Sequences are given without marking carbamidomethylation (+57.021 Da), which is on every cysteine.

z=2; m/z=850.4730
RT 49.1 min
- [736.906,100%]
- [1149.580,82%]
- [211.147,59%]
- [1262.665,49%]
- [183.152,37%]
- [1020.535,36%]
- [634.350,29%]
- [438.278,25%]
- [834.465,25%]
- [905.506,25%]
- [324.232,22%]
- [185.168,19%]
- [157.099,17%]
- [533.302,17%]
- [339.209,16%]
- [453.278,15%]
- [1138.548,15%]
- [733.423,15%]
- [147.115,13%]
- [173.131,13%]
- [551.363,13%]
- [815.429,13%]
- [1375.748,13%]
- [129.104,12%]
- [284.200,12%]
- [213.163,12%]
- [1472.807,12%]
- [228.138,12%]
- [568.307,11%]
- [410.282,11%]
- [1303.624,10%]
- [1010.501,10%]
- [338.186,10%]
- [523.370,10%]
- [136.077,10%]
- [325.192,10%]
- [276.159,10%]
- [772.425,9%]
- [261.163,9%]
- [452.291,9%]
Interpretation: VGAPIIGVTLAM[+15.9949]EEQR 0.85 / none of these 0.15
Modified residues: oxidation on M12 | Monoisotopic mass: 1698.8975 Da | Precursor error: +20.0 ppm | Bond coverage: 5 of 15 | From protein: PTS mannose transporter subunit IID (levG, A0A1D2KE59) | Residues: 77-92 | Taxon: Brochothrix thermosphacta | Observed mass: 1698.931 Da | Cleavage: one end was not made by the enzyme | Order taken from the database: V1-G2, G7-R16
Ion assignments: 1149.58 (y10), 1262.67 (y11), 1375.75 (y12), 1472.81 (y13), 736.91 (y13++), 772.43 (y14++), 157.10 (b2), 228.14 (b3), 325.19 (b4), 438.28 (b5), 551.36 (b6), 129.10 (a2), 410.28 (a5), 523.37 (a6), 183.15 (internal PI-CO), 211.15 (internal PI), 284.20 (internal IIG), 324.23 (internal PII), 339.21 (internal GAPI)

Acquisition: Experimental condition: material: bacterial cells; medium: meat simulation medium; time: exponential growth phase. Digestion enzyme: trypsin. The measurements used Q Exactive HF-X as the mass spectrometer and HCD for fragmentation.